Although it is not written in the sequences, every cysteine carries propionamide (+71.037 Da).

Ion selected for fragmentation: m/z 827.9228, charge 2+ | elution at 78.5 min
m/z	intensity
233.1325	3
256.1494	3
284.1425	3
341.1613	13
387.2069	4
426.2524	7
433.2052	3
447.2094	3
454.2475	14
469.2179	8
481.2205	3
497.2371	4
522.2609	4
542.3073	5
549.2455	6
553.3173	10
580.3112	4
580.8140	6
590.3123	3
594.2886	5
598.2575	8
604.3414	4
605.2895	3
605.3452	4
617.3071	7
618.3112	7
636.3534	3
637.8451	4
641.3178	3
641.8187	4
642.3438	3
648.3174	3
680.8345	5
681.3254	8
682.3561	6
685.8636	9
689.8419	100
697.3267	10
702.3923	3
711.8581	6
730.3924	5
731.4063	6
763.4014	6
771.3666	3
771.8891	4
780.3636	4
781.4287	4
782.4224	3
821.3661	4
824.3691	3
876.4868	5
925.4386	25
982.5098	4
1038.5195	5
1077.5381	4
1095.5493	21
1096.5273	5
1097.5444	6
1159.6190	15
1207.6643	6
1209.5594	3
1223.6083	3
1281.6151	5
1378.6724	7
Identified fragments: 341.1613 (PWG internal), 454.2475 (PWGI internal), 469.2179 (y4+), 553.3173 (PWGIV internal), 598.2575 (y5+), 617.3071 (b5+), 641.3178 (y11++), 641.8187 (y11++ M+1), 680.8345 (y12-H2O++), 681.3254 (y12-NH3++), 682.3561 (PWGIVE internal), 689.8419 (y12++), 697.3267 (y6+), 702.3923 (a6+), 730.3924 (b6+), 771.3666 (y13++), 925.4386 (y8+), 1038.5195 (y9+), 1077.5381 (y10-H2O+), 1095.5493 (y10+), 1281.6151 (y11+), 1378.6724 (y12+)
Likeliest peptide: LYPWGIVEVENQAH, confident
Calculated mass: 1653.8151 Da | Precursor mass error: +9.6 ppm | Protein's organism: Homo sapiens | Cleavage: one end was not made by the enzyme

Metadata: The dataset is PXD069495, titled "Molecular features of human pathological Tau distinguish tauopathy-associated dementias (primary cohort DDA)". The specimen is from Homo sapiens. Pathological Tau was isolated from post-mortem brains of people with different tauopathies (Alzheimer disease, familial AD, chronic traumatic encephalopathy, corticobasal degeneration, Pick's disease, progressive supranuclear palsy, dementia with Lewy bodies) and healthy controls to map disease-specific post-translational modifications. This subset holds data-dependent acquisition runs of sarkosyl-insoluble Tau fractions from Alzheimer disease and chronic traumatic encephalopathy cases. Conditions of this sample: material: cerebral cortex; clinical group: chronic traumatic encephalopathy; extract: sarkosyl-insoluble fraction. The sample was digested using trypsin. Instrument: timsTOF Pro.